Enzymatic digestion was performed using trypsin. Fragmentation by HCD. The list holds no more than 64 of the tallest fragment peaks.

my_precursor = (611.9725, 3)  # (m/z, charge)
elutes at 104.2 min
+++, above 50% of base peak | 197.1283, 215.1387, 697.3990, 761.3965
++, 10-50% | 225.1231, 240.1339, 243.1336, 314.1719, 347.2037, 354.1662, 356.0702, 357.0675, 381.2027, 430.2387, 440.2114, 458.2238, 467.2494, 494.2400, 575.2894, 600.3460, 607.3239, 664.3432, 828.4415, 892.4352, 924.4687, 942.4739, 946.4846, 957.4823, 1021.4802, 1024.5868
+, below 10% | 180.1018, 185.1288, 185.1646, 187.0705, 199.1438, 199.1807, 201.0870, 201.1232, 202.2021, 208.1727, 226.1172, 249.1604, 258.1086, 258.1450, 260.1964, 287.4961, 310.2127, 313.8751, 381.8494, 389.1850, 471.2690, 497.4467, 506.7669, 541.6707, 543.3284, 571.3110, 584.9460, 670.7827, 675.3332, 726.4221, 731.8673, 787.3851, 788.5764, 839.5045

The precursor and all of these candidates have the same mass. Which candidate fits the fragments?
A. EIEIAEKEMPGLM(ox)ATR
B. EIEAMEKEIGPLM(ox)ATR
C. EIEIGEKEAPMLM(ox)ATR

A - EIEIAEKEMPGLM(ox)ATR.

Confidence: almost certain
Interpreted peaks: 347.2037: y3, 494.2400: y4, 607.3239: y5, 664.3432: y6, 761.3965: y7, 381.2027: y7++, 892.4352: y8, 1021.4802: y9, 575.2894: y10++, 675.3332: y12++, 731.8673: y13++, 243.1336: b2, 942.4739: b8, 430.2387: y4-CH4SO, 543.3284: y5-CH4SO, 600.3460: y6-CH4SO, 697.3990: y7-CH4SO, 828.4415: y8-CH4SO, 957.4823: y9-CH4SO, 787.3851: y14-H2O++, 225.1231: b2-H2O, 354.1662: b3-H2O, 467.2494: b4-H2O, 924.4687: b8-H2O, 215.1387: a2, 185.1288: internal-IA, 201.0870: internal-AE, 240.1339: internal-EK-H2O, 258.1450: internal-EK, 314.1719: internal-EIA, 389.1850: internal-KEM, 458.2238: internal-AEKE